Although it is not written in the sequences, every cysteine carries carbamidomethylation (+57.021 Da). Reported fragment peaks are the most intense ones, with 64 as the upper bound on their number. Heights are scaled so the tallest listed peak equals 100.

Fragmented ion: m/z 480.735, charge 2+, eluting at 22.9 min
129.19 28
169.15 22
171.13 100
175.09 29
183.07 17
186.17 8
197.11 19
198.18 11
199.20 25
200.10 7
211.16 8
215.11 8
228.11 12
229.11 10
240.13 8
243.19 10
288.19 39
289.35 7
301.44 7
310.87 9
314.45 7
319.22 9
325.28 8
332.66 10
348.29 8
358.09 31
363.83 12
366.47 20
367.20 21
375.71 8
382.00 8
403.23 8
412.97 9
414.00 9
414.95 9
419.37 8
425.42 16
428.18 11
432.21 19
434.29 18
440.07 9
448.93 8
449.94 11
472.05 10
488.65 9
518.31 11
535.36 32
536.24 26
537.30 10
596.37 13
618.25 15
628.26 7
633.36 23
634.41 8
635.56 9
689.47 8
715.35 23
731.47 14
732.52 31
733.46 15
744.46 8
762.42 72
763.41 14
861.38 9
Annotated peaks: 171.13 -> a2 | 175.09 -> y1 | 199.20 -> b2 | 288.19 -> y2 | 403.23 -> y3 | 472.05 -> prec-H2O²⁺ | 518.31 -> y4 | 633.36 -> y5 | 634.41 -> y5 isotope | 744.46 -> y6-H2O | 762.42 -> y6 | 763.41 -> y6 isotope | 861.38 -> y7
Best match: VVEDDDLR [very high, 99%]
Chemical formula: C39H65N11O17 | Cleavages seen: 7 of 7 | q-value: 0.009 | Order taken from the database: none

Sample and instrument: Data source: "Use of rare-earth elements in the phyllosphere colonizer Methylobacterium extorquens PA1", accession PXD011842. Sample source (organism): Methylorubrum extorquens PA1. The sample: strain: PA1; material: bacterial cells; setting: in planta (Arabidopsis thaliana phyllosphere). The peptides result from digestion with trypsin. The fragmentation method was HCD, and the measurements were made on Orbitrap Fusion. Fragment m/z values are accurate only to about 0.5.